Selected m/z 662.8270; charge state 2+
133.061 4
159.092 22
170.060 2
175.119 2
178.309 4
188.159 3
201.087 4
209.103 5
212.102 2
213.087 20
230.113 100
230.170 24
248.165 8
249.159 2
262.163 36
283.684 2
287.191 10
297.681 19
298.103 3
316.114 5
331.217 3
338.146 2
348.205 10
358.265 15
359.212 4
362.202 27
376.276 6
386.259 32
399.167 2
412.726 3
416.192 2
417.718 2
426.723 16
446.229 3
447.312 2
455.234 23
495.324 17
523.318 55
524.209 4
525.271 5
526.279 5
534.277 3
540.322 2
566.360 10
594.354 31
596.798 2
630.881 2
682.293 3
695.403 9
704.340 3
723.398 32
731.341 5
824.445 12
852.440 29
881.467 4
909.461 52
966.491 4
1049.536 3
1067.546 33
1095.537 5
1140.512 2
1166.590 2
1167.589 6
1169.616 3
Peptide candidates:
1. (+229.16)-GVHAEEGWPN [secure]
Modified residues: a TMT 6/10/11-plex tag on the N-terminus
Precursor mass error: -1.2 ppm
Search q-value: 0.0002
Termini: one end was not made by the enzyme
Order not fixed by the main ion series: none
What each peak is:
y1 133.061
y2 230.113
y3 416.192
b1 287.191
b2 386.259
b3 523.318
b4 594.354
b5 723.398
b5^2+ 362.202
b6 852.440
b6^2+ 426.723
b7 909.461
b7^2+ 455.234
b8 1095.537
b9^2+ 596.798
y2-18 212.102
y2-17 213.087
y3-17 399.167
b6-18^2+ 417.718
b7-18^2+ 446.229
a2 358.265
a3 495.324
a4 566.360
a5 695.403
a6 824.445
a7 881.467
a8 1067.546
internal-AE 201.087
internal-HA 209.103
internal-EEG-18 298.103
internal-EEG 316.114
internal-HAE 338.146
imm(W) 159.092
whole tag 230.170

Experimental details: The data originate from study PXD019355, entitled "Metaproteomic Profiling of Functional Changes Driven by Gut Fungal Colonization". Sample from Mus musculus. Cleaved with trypsin. Which instrument and fragmentation? Orbitrap Fusion Lumos and HCD.